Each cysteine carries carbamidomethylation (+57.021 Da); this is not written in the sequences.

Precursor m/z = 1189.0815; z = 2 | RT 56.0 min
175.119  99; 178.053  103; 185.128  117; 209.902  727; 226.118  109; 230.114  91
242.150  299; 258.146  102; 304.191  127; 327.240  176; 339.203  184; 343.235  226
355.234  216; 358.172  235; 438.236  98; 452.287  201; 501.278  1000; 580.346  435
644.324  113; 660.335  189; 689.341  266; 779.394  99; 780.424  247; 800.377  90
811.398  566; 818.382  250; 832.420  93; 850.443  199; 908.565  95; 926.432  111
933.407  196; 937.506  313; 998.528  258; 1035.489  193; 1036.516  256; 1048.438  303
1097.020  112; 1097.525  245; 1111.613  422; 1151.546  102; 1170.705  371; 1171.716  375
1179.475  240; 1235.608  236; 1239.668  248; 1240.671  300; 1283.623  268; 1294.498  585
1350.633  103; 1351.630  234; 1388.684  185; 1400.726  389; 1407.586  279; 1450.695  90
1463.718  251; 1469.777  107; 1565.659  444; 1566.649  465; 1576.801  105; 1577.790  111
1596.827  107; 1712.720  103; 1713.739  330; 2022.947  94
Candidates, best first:
1) AIGLSDN[Deamidated]EILDSLSHPEFYQK (possible)
Interpreted peaks:
175.119  99 (none); 178.053  103 (none); 185.128  117 (b2); 209.902  727 (none); 226.118  109 (none); 230.114  91 (none)
242.150  299 (b3); 258.146  102 (y2-NH3); 304.191  127 (none); 327.240  176 (a4); 339.203  184 (none); 343.235  226 (none)
355.234  216 (b4); 358.172  235 (none); 438.236  98 (y3); 452.287  201 (none); 501.278  1000 (none); 580.346  435 (none)
644.324  113 (none); 660.335  189 (none); 689.341  266 (none); 779.394  99 (none); 780.424  247 (none); 800.377  90 (none)
811.398  566 (y6); 818.382  250 (none); 832.420  93 (b16²⁺); 850.443  199 (none); 908.565  95 (none); 926.432  111 (none)
933.407  196 (none); 937.506  313 (none); 998.528  258 (none); 1035.489  193 (y8); 1036.516  256 (none); 1048.438  303 (none)
1097.020  112 (y19²⁺); 1097.525  245 (y19²⁺ isotope); 1111.613  422 (none); 1151.546  102 (none); 1170.705  371 (none); 1171.716  375 (none)
1179.475  240 (none); 1235.608  236 (y10); 1239.668  248 (none); 1240.671  300 (none); 1283.623  268 (none); 1294.498  585 (none)
1350.633  103 (y11); 1351.630  234 (none); 1388.684  185 (none); 1400.726  389 (none); 1407.586  279 (none); 1450.695  90 (none)
1463.718  251 (y12); 1469.777  107 (none); 1565.659  444 (none); 1566.649  465 (none); 1576.801  105 (y13); 1577.790  111 (none)
1596.827  107 (none); 1712.720  103 (none); 1713.739  330 (none); 2022.947  94 (y17)

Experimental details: Organism: Synechocystis sp. PCC 6803 substr. GT-I. Cleavage enzyme: trypsin. The spectra come from Q Exactive HF, and fragmentation was by HCD.